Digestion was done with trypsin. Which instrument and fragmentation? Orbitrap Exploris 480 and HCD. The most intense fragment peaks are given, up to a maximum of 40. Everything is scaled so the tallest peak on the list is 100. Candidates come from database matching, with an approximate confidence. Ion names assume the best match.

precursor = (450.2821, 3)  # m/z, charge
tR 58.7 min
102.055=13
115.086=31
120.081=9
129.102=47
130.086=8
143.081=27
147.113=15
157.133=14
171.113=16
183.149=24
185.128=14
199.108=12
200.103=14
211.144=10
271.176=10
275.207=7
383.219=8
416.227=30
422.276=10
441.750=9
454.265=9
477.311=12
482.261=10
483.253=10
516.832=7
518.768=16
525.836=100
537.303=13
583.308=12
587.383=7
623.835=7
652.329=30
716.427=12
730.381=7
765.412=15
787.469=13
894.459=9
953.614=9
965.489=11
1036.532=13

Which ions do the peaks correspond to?
147.113	y1 +K
275.207	y2 +K
953.614	y8
477.311	y8++
525.836	y9++ +P
143.081	b2 +AA
200.103	b3 +G
129.102	y1-H2O
130.086	y1-NH3
115.086	a2

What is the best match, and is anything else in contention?
- AAGVPPLQLINKK | 99%
Looks chimeric with: TPIAAELDDFKK [z=3] - b2 199.108, y3 422.276, b5 454.265, y4 537.303, b6 583.308, y5 652.329, y6 765.412, y7 894.459, y8 965.489, y9 1036.532